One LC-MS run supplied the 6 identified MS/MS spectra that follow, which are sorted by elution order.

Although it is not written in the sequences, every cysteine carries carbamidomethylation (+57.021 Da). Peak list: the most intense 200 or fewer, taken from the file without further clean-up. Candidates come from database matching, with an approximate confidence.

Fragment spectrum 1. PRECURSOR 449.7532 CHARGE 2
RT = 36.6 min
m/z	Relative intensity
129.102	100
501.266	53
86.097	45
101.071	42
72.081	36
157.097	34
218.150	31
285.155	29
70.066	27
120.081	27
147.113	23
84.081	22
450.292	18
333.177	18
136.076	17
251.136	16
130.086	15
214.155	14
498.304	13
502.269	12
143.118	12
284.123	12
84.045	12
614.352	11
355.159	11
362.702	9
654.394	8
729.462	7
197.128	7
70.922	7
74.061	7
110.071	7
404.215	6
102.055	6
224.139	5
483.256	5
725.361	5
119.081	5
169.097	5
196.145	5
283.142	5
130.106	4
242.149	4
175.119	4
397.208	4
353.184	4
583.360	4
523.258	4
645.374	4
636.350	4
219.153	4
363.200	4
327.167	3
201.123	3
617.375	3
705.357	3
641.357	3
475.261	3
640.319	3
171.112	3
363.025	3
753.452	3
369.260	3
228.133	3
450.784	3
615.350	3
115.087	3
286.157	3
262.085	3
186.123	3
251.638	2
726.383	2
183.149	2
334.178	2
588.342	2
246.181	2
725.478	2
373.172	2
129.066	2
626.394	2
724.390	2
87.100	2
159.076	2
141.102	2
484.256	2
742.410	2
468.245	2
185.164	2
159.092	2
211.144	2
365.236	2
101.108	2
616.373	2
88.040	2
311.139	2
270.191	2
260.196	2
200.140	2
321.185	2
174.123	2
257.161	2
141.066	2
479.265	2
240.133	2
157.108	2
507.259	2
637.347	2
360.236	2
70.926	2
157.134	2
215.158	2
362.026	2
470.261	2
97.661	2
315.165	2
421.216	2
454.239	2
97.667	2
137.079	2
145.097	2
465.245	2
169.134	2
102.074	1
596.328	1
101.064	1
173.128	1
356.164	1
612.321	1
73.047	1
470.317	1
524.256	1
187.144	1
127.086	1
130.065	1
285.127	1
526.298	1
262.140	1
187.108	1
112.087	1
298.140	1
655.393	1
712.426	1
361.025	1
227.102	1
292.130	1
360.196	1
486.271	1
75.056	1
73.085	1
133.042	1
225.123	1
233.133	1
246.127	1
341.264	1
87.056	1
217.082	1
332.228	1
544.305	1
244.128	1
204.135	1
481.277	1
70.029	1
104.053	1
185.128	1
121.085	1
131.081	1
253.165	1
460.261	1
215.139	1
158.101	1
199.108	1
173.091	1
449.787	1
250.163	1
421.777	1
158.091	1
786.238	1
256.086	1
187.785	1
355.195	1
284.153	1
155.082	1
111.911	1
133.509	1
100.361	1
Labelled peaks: 70.066 -> immonium P | 72.081 -> immonium V | 73.085 -> immonium V iso1 | 84.045 -> immonium Q-NH3 | 84.081 -> immonium K-NH3 | 86.097 -> immonium L/I | 87.100 -> immonium L/I iso1 | 88.040 -> immonium D | 101.071 -> immonium Q | 101.108 -> immonium K | 102.074 -> immonium Q iso1 | 129.102 -> a2 | 130.086 -> y1-NH3 | 130.106 -> a2 iso1 | 141.102 -> int. PA-CO | 147.113 -> y1 | 157.097 -> b2 | 169.097 -> int. PA | 183.149 -> int. IP-CO | 200.140 -> y2-H2O | 201.123 -> y2-NH3 | 211.144 -> int. IP | 214.155 -> int. QI-CO | 215.158 -> int. QI-CO iso1 | 218.150 -> y2 | 219.153 -> y2 iso1 | 228.133 -> int. VQ | 242.149 -> int. QI | 251.136 -> y5++ | 251.638 -> y5++ iso1 | 257.161 -> a3 | 284.123 -> int. PAD | 285.127 -> int. PAD iso1 | 285.155 -> b3 | 286.157 -> b3 iso1 | 315.165 -> y3-H2O | 333.177 -> y3 | 334.178 -> y3 iso1 | 355.159 -> int. PADA | 356.164 -> int. PADA iso1 | 362.702 -> y7-H2O++ | 363.200 -> y7-H2O++ iso1 | 397.208 -> int. IPAD | 404.215 -> y4 | 483.256 -> y5-H2O | 484.256 -> y5-H2O iso1 | 501.266 -> y5 | 502.269 -> y5 iso1 | 614.352 -> y6 | 615.350 -> y6 iso1 | 742.410 -> y7
Likeliest peptide: GVQIPADAK, very strong, 99%
Mass error: -0.1 ppm | Bond coverage: 7 of 8

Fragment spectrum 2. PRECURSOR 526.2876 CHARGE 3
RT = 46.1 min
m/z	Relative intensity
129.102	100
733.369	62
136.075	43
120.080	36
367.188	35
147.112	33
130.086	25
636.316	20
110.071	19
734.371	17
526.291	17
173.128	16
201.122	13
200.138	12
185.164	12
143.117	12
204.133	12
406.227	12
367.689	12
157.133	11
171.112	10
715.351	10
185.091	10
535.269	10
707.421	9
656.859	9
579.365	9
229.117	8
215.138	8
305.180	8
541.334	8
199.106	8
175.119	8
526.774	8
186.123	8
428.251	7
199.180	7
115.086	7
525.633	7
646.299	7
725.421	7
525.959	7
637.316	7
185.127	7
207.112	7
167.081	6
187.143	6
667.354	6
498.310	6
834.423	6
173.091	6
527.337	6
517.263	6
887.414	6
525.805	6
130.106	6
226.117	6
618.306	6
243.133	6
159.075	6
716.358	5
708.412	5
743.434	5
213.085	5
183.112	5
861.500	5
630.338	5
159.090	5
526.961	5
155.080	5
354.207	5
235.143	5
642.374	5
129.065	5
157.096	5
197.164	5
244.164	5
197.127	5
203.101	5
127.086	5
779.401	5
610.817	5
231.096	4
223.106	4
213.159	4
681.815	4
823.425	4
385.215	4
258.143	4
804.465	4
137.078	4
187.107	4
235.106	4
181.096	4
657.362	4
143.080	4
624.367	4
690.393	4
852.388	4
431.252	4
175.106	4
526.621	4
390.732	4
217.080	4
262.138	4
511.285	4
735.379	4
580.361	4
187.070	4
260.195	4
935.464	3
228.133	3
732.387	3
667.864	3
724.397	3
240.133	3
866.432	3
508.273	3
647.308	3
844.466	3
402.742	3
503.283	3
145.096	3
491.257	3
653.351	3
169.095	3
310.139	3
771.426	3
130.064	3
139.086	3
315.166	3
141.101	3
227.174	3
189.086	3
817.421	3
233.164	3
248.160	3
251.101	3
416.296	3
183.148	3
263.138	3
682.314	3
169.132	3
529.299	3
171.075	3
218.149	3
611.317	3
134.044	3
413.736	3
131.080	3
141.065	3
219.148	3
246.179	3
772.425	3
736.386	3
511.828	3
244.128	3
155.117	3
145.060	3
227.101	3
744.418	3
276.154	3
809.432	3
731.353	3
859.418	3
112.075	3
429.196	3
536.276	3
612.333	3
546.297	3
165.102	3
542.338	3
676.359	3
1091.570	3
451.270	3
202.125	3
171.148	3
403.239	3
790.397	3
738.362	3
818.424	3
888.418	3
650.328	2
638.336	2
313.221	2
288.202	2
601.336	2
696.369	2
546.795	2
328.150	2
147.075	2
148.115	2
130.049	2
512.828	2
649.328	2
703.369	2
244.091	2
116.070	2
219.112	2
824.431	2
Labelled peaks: 129.102 -> y1-H2O | 130.086 -> y1-NH3 | 147.112 -> y1 | 148.115 -> y1 iso1 | 183.112 -> b2-NH3 | 186.123 -> y2-H2O | 187.107 -> y2-NH3 | 200.138 -> b2 | 204.133 -> y2 | 305.180 -> y3 | 310.139 -> int. PTE-H2O | 313.221 -> b3 | 328.150 -> int. PTE | 367.188 -> y7++ | 367.689 -> y7++ iso1 | 406.227 -> y4 | 413.736 -> b8-H2O++ | 428.251 -> b4 | 429.196 -> int. TPTE | 517.263 -> y5-H2O | 535.269 -> y5 | 536.276 -> y5 iso1 | 541.334 -> b5 | 542.338 -> b5 iso1 | 618.306 -> y6-H2O | 624.367 -> b6-H2O | 636.316 -> y6 | 637.316 -> y6 iso1 | 642.374 -> b6 | 725.421 -> b7-H2O | 733.369 -> y7 | 734.371 -> y7 iso1 | 735.379 -> y7 iso2 | 736.386 -> y7 iso3 | 834.423 -> y8 | 844.466 -> b8 | 935.464 -> y9
Likeliest peptide: AKIDITTTPTETTGK, very strong, 99%
Mass error: +3.4 ppm | Bond coverage: 13 of 14

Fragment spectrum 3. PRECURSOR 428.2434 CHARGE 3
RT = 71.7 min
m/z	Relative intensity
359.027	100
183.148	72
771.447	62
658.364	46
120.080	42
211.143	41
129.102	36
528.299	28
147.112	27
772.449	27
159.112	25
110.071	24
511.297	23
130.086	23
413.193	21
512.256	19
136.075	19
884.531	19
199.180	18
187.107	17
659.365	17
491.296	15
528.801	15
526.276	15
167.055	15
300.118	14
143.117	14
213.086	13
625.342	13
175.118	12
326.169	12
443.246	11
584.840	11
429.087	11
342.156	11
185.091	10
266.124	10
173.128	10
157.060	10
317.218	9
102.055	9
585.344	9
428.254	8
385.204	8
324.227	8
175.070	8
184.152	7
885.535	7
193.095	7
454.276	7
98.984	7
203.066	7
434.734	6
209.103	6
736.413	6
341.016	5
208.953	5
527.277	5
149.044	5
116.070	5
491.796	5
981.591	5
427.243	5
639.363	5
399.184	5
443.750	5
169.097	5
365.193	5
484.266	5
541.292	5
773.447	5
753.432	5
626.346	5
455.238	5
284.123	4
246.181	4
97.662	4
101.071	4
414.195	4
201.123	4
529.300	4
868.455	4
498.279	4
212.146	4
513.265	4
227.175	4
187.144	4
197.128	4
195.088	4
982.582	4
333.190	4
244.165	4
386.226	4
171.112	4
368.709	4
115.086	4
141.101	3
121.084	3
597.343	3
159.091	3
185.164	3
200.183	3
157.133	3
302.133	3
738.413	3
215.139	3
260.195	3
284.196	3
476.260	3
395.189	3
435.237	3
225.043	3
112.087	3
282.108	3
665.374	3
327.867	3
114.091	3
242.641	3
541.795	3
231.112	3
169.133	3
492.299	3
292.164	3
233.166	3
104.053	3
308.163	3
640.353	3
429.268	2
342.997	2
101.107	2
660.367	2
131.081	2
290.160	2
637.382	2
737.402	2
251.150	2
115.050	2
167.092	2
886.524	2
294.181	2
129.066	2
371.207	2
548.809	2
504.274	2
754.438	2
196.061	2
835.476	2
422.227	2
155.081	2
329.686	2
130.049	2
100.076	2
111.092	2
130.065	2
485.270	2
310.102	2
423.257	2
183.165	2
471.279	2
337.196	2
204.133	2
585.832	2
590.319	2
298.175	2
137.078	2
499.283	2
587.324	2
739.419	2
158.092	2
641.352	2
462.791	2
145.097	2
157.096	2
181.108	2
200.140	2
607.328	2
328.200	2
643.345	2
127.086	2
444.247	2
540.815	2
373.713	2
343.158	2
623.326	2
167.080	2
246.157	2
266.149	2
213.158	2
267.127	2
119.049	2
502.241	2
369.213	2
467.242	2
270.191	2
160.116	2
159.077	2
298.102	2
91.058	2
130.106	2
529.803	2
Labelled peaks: 101.107 -> immonium K | 110.071 -> immonium H | 120.080 -> immonium F | 121.084 -> immonium F iso1 | 129.102 -> y1-H2O | 130.086 -> y1-NH3 | 147.112 -> y1 | 159.112 -> y3++ | 169.097 -> b2-H2O | 187.107 -> b2 | 246.181 -> y2 | 266.124 -> int. GHA | 267.127 -> int. GHA iso1 | 282.108 -> int. SDP-H2O | 284.123 -> b3-H2O | 300.118 -> int. SDP | 302.133 -> b3 | 317.218 -> y3 | 324.227 -> int. PII | 326.169 -> int. DPI | 327.867 -> y9+++ | 328.200 -> y9+++ iso1 | 329.686 -> y6++ | 342.156 -> int. FGH | 343.158 -> int. FGH iso1 | 365.193 -> int. GHAV | 386.226 -> y7++ | 399.184 -> b4 | 413.193 -> int. FGHA | 414.195 -> int. FGHA iso1 | 454.276 -> y4 | 455.238 -> int. IFGH | 491.296 -> y9++ | 491.796 -> y9++ iso1 | 492.299 -> y9++ iso2 | 511.297 -> y5 | 548.809 -> y10++ | 658.364 -> y6 | 659.365 -> y6 iso1 | 660.367 -> y6 iso2 | 665.374 -> int. PIIFGH | 771.447 -> y7 | 772.449 -> y7 iso1 | 773.447 -> y7 iso2 | 884.531 -> y8 | 885.535 -> y8 iso1 | 981.591 -> y9
Likeliest peptide: VSDPIIFGHAVK, very strong, 99%
Mass error: +0.2 ppm | Bond coverage: 10 of 11

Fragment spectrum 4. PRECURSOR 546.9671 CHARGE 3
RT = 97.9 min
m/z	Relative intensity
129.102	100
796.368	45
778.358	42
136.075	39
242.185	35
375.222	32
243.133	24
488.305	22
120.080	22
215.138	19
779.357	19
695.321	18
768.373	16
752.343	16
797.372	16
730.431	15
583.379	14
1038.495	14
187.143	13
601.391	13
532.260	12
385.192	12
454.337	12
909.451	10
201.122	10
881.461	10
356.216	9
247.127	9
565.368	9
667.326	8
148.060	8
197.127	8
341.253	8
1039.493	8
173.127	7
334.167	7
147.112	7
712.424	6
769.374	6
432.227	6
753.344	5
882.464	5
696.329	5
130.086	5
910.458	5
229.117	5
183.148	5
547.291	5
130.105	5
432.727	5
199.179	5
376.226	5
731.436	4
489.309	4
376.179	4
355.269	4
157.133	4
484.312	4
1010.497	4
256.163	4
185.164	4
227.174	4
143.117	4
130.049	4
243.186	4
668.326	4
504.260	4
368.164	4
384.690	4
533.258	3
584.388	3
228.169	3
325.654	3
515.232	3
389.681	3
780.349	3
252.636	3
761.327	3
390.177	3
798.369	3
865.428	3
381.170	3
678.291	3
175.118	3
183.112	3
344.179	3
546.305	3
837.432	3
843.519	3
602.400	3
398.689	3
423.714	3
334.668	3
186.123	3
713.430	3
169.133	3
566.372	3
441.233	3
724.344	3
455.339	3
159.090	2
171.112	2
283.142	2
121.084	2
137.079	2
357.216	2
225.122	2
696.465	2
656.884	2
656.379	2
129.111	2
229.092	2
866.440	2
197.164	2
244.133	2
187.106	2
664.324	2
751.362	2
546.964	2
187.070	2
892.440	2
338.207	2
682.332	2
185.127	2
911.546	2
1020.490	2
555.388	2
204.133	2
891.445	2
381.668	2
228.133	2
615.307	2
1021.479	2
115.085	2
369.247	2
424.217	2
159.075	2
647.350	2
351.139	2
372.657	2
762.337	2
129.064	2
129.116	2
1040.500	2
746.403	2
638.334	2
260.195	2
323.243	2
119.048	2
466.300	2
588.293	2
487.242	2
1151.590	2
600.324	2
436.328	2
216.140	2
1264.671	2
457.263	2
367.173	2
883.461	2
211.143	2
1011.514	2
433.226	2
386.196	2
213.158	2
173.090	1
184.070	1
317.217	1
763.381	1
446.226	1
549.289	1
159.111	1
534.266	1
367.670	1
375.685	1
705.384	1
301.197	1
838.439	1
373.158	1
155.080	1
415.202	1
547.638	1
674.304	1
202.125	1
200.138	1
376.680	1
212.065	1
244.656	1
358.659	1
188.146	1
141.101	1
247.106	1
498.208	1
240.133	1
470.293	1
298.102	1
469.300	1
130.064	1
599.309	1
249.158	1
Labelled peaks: 120.080 -> immonium F | 121.084 -> immonium F iso1 | 130.049 -> y1-H2O | 136.075 -> immonium Y | 137.079 -> immonium Y iso1 | 148.060 -> y1 | 187.143 -> int. TI-CO | 188.146 -> int. TI-CO iso1 | 197.127 -> int. TI-H2O | 199.179 -> int. IL-CO | 212.065 -> b2-NH3 | 215.138 -> int. TI | 216.140 -> int. TI iso1 | 225.122 -> int. IE-H2O | 227.174 -> int. IL | 228.169 -> int. KV | 229.092 -> b2 | 229.117 -> y2-H2O | 242.185 -> int. LK | 243.133 -> int. IE | 243.186 -> int. LK iso1 | 244.656 -> y4++ | 247.127 -> y2 | 301.197 -> y5++ | 338.207 -> int. IEI-H2O | 341.253 -> int. LKV | 344.179 -> int. TIE | 355.269 -> int. ILK | 356.216 -> int. IEI | 357.216 -> int. IEI iso1 | 368.164 -> b3-NH3 | 375.222 -> y3 | 376.226 -> y3 iso1 | 385.192 -> b3 | 386.196 -> b3 iso1 | 389.681 -> b6-H2O++ | 390.177 -> b6-NH3++ | 398.689 -> b6++ | 446.226 -> b7-H2O++ | 454.337 -> int. ILKV | 455.339 -> int. ILKV iso1 | 457.263 -> int. TIEI | 469.300 -> int. IEIL | 470.293 -> y4-H2O | 484.312 -> int. EILK | 488.305 -> y4 | 489.309 -> y4 iso1 | 515.232 -> b4-NH3 | 532.260 -> b4 | 546.964 -> precursor+++ | 583.379 -> y5-H2O | 601.391 -> y5 | 602.400 -> y5 iso1 | 667.326 -> a5 | 668.326 -> a5 iso1 | 678.291 -> b5-NH3 | 695.321 -> b5 | 696.329 -> b5 iso1 | 712.424 -> y6-H2O | 713.430 -> y6-H2O iso1 | 730.431 -> y6 | 731.436 -> y6 iso1 | 768.373 -> a6 | 769.374 -> a6 iso1 | 778.358 -> b6-H2O | 779.357 -> b6-H2O iso1 | 796.368 -> b6 | 797.372 -> b6 iso1 | 798.369 -> b6 iso2 | 843.519 -> y7 | 881.461 -> a7 | 882.464 -> a7 iso1 | 883.461 -> a7 iso2 | 891.445 -> b7-H2O | 909.451 -> b7 | 910.458 -> b7 iso1 | 1010.497 -> a8 | 1020.490 -> b8-H2O | 1038.495 -> b8 | 1039.493 -> b8 iso1 | 1040.500 -> b8 iso2 | 1264.671 -> b10
Likeliest peptide: NNRFYTIEILKVE, very strong, 99%
Mass error: +1.1 ppm | Bond coverage: 11 of 12

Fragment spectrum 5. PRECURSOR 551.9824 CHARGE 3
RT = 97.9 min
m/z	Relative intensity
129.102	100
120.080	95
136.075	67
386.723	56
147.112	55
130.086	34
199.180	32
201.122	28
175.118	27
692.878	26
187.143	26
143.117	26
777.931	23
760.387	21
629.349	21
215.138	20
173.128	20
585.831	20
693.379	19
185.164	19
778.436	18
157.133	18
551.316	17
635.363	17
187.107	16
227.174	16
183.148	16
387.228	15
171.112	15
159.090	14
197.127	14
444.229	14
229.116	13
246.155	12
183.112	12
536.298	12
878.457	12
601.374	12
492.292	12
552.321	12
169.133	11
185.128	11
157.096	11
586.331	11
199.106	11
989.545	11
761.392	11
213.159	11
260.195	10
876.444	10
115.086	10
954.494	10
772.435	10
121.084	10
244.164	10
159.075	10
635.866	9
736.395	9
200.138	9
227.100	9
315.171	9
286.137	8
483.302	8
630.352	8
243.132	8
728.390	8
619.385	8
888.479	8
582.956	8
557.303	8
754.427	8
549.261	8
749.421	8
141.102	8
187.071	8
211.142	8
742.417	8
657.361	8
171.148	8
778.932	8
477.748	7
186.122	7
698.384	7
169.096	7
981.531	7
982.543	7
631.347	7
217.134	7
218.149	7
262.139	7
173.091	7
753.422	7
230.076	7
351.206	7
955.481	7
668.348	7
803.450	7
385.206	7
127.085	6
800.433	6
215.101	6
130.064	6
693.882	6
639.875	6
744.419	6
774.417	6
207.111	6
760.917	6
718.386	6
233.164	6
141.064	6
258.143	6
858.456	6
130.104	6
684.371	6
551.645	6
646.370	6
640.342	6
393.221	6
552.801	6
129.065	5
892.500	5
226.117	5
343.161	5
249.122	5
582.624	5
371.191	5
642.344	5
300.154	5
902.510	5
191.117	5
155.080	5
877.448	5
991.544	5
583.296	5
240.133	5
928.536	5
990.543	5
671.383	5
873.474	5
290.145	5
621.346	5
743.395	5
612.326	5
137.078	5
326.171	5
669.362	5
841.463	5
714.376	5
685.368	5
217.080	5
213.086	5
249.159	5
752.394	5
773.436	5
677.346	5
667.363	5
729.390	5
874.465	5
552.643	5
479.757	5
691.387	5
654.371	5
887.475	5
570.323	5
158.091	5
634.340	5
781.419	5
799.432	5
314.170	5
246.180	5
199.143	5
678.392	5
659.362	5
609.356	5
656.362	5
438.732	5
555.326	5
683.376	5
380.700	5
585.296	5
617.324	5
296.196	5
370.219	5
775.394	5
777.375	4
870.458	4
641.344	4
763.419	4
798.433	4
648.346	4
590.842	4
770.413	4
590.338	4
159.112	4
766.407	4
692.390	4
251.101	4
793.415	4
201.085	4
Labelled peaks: 129.102 -> a2 | 130.104 -> a2 iso1 | 157.096 -> b2 | 201.085 -> y2-H2O | 286.137 -> int. GID | 300.154 -> int. LAD | 314.170 -> int. DVV | 385.206 -> b4 | 386.723 -> y7++ | 387.228 -> y7++ iso1 | 479.757 -> y9++ | 536.298 -> y10++ | 585.831 -> y11++ | 586.331 -> y11++ iso1 | 635.363 -> y12++ | 635.866 -> y12++ iso1 | 659.362 -> y6 | 684.371 -> y13-NH3++ | 692.878 -> y13++ | 693.379 -> y13++ iso1 | 693.882 -> y13++ iso2 | 749.421 -> y14++ | 754.427 -> y7-H2O | 772.435 -> y7 | 773.436 -> y7 iso1 | 774.417 -> b15-NH3++ | 777.931 -> y15++ | 778.436 -> y15++ iso1 | 778.932 -> y15++ iso2 | 887.475 -> y8
Likeliest peptide: VGIDVVLADLRARGEA, strong, 90%
Mass error: +2.7 ppm | Bond coverage: 10 of 15

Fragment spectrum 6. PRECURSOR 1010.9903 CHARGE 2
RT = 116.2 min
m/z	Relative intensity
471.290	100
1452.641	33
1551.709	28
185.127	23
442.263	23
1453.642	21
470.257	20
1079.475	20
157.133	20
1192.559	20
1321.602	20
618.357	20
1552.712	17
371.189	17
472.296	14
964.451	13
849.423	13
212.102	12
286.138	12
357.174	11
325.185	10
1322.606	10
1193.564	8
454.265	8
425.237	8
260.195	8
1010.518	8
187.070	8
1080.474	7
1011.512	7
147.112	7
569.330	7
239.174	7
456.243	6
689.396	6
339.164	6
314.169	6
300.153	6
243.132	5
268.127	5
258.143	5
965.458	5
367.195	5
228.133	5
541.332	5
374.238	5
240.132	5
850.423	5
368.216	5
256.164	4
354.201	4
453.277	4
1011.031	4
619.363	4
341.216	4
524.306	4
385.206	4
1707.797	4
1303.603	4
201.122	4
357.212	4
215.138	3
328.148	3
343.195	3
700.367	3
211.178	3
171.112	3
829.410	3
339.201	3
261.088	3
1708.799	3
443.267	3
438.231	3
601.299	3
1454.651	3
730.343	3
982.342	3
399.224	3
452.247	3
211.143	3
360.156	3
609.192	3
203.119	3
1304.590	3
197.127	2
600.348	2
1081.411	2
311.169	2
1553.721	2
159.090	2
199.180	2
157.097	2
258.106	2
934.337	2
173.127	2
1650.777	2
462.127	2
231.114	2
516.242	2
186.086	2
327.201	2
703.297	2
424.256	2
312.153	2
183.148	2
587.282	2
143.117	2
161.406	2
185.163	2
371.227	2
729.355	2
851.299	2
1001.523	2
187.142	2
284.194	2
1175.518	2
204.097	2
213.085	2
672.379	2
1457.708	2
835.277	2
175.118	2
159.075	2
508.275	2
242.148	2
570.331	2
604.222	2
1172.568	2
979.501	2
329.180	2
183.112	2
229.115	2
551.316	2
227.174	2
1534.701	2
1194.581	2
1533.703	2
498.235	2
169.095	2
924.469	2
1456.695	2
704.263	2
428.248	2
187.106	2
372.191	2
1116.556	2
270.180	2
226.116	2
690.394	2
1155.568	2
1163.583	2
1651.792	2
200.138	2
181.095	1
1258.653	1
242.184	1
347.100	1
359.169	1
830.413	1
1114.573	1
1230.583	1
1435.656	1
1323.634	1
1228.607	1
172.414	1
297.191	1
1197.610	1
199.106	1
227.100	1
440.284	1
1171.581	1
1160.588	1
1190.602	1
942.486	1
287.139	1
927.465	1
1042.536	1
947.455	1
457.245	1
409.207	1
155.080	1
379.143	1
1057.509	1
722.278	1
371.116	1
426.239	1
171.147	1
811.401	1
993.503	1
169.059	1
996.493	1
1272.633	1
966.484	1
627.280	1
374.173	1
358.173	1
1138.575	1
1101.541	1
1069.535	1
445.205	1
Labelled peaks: 147.112 -> y1 | 157.097 -> int. GV | 157.133 -> a2 | 159.075 -> int. EG-CO | 169.059 -> int. EG-H2O | 185.127 -> b2 | 187.070 -> int. EG | 200.138 -> int. NL-CO | 201.122 -> int. LD-CO | 203.119 -> int. VM-CO | 212.102 -> int. PN | 215.138 -> int. LE-CO | 228.133 -> int. NL | 229.115 -> int. LD | 231.114 -> int. VM | 242.184 -> y2-H2O | 243.132 -> int. LE | 256.164 -> int. GVV | 260.195 -> y2 | 261.088 -> int. ME | 268.127 -> int. EGV-H2O | 286.138 -> int. EGV | 287.139 -> int. EGV iso1 | 300.153 -> int. LEG | 314.169 -> b3 | 325.185 -> int. PNL | 343.195 -> a4 | 347.100 -> int. DCA | 357.212 -> y3-NH3 | 359.169 -> int. FPN | 360.156 -> int. VME | 371.189 -> b4 | 372.191 -> b4 iso1 | 374.173 -> int. MEL | 374.238 -> y3 | 379.143 -> int. CAF | 385.206 -> int. EGVV | 399.224 -> int. LEGV | 442.263 -> a5 | 443.267 -> a5 iso1 | 452.247 -> b5-H2O | 453.277 -> y4-H2O | 454.265 -> y4-NH3 | 462.127 -> int. DDCA | 470.257 -> b5 | 471.290 -> y4 | 472.296 -> y4 iso1 | 541.332 -> a6 | 551.316 -> b6-H2O | 569.330 -> b6 | 570.331 -> b6 iso1 | 618.357 -> y5 | 619.363 -> y5 iso1 | 689.396 -> y6 | 690.394 -> y6 iso1 | 700.367 -> b7 | 811.401 -> b8-H2O | 829.410 -> b8 | 830.413 -> b8 iso1 | 849.423 -> y7 | 850.423 -> y7 iso1 | 942.486 -> b9 | 964.451 -> y8 | 965.458 -> y8 iso1 | 1057.509 -> b10 | 1079.475 -> y9 | 1080.474 -> y9 iso1 | 1192.559 -> y10 | 1193.564 -> y10 iso1 | 1321.602 -> y11 | 1322.606 -> y11 iso1 | 1452.641 -> y12 | 1453.642 -> y12 iso1 | 1454.651 -> y12 iso2 | 1533.703 -> y13-H2O | 1534.701 -> y13-H2O iso1 | 1551.709 -> y13 | 1552.712 -> y13 iso1 | 1553.721 -> y13 iso2 | 1650.777 -> y14 | 1651.792 -> y14 iso1 | 1707.797 -> y15 | 1708.799 -> y15 iso1
Likeliest peptide: ALEGVVMELDDCAFPNLK, very strong, 99%
Mass error: +0.7 ppm | Bond coverage: 16 of 17

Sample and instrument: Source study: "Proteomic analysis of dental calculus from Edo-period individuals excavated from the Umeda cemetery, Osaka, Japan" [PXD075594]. Calculus (<10 mg) decalcified with EDTA (Tryps-IN protocol); EDTA supernatant and washed pellet fractions digested with trypsin and Lys-C, C18 StageTip cleanup; LC-MS/MS on Orbitrap Q Exactive Plus. The sample: organism: Homo sapiens; material: dental calculus (archaeological). Proteolytic enzyme: trypsin. The mass spectrometer used was Q Exactive Plus, with HCD as the fragmentation method.